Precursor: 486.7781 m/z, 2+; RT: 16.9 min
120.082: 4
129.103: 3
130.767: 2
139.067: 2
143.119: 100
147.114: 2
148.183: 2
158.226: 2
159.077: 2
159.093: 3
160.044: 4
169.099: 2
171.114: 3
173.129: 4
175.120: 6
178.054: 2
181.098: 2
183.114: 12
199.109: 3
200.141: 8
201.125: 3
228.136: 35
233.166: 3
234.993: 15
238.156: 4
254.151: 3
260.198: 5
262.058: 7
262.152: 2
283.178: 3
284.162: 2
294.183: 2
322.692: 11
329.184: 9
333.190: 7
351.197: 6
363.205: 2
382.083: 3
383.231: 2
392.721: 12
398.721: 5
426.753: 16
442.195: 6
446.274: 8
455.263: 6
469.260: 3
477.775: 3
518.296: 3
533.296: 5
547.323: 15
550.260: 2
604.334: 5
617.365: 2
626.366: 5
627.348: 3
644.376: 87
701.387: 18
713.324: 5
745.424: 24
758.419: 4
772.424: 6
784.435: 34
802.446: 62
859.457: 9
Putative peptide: (cam)-IGTPTIASR
Estimated probability: 0.85
Modifications: carbamidomethylation on the N-terminus | Molecular formula: C41H73N13O14 | Explained intensity: 69% | Backbone bonds with an ion: 8 of 8 | Source protein: Serine hydroxymethyltransferase (glyA, A0A2C9CE24) | Protein positions: 358-366 | Species: Kuenenia stuttgartiensis | Neutral mass: 971.542 Da
Peaks accounted for: 175.12: y(1), 262.15: y(2), 333.19: y(3), 446.27: y(4), 547.32: y(5), 644.38: y(6), 322.69: y(6)²⁺, 745.42: y(7), 802.45: y(8), 171.11: b(1), 228.14: b(2), 329.18: b(3), 626.37: y(6)-H2O, 627.35: y(6)-NH3, 784.44: y(8)-H2O, 392.72: y(8)-H2O²⁺, 143.12: a(1), 200.14: a(2), 477.78: precursor-H2O²⁺, 159.08: internal GT, 181.10: internal TP-H2O, 199.11: internal TP, 383.23: internal PTIA

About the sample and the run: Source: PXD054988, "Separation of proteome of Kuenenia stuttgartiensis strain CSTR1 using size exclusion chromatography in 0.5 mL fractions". Sample origin: Candidatus Kuenenia stuttgartensis. Recorded for this sample: run type: fraction series; strain: CSTR1; material: cell extract; extract: size exclusion fraction F18 (0.5 mL); fraction: F18. Enzyme: trypsin. Instrument: Orbitrap Fusion, HCD.